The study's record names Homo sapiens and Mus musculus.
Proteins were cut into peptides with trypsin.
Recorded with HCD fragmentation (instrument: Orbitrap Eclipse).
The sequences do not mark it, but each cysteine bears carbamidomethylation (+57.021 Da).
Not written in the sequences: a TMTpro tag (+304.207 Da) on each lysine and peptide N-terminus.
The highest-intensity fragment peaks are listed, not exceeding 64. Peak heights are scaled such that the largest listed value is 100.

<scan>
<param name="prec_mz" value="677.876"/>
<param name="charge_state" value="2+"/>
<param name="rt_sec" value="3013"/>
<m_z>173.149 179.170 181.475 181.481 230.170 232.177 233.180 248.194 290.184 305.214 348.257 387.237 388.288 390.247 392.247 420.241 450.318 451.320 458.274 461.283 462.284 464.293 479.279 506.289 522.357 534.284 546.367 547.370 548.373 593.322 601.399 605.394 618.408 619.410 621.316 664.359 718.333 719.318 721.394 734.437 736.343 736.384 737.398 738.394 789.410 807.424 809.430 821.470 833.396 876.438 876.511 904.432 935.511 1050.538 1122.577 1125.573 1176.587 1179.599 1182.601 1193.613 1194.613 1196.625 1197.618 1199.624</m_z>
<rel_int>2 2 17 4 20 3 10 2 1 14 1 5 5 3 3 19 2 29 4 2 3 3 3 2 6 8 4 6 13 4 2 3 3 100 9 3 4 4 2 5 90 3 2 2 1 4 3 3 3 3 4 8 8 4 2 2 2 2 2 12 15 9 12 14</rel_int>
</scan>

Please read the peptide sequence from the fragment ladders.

Precursor m/z = 677.876, charge = 2+, neutral mass = 1353.737 Da.

We read the y series from the C-terminus, starting from water plus a proton (19.018):
y1 451.320: +432.302 = K(+304.21)
y2 522.357: +71.037 = A
y3 619.410: +97.053 = P
y4 734.437: +115.027 = D
y5 821.470: +87.033 = S
y6 935.511: +114.041 = N
Remainder from the last y ion to MH+: 419.23 = D with the terminal +304.21

Series: b; read from: N-terminus; start: a proton (1.007):
b1 420.241: +419.234 = D with the terminal +304.21
b2 534.284: +114.043 = N
b3 621.316: +87.032 = S
b4 736.343: +115.027 = D
b5 833.396: +97.053 = P
b6 904.432: +71.036 = A
Subtract the last b ion from the whole peptide (MH+, less water): 432.30 = K(+304.21)

Matched peptide: DNSDPAK. Calculated mass: 1353.739 Da.

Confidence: 0.99
Peak annotations:
619.41	y(3)
736.34	b(4)
451.32	y(1)
420.24	b(1)
305.21	cleaved tag
621.32	b(3)
935.51	y(6)
904.43	b(6)
534.28	b(2)
522.36	y(2)
734.44	y(4)
719.32	b(4)-NH3
593.32	a(3)
718.33	b(4)-H2O
392.25	a(1)
833.40	b(5)
876.44	a(6)
821.47	y(5)
601.40	y(3)-H2O
506.29	a(2)